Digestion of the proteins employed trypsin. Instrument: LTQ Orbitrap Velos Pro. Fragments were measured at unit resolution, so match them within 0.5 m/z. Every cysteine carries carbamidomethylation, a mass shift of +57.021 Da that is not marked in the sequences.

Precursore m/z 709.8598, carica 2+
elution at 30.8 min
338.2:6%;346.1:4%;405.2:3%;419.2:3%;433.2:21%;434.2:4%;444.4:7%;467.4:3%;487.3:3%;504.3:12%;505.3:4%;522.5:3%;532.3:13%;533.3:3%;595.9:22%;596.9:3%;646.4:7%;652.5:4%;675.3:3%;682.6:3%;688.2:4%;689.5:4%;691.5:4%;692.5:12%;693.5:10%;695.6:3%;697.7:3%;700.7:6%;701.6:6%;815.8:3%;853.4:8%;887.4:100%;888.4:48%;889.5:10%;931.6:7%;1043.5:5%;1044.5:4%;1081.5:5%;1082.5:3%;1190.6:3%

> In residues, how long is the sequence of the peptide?
Peptide length = 12 residues.

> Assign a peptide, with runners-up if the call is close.
  DIFGVPSHVEYR (confidence 0.99)

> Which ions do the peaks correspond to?
338.2 [y2], 405.2 [a4], 433.2 [b4], 434.2 [b4+i], 444.4 [y7^2], 504.3 [a5], 532.3 [b5], 533.3 [b5+i], 595.9 [y10^2], 652.5 [y11^2], 853.4 [b8], 887.4 [y7], 888.4 [y7+i], 1043.5 [y9], 1044.5 [y9+i], 1081.5 [b10], 1082.5 [b10+i], 1190.6 [y10]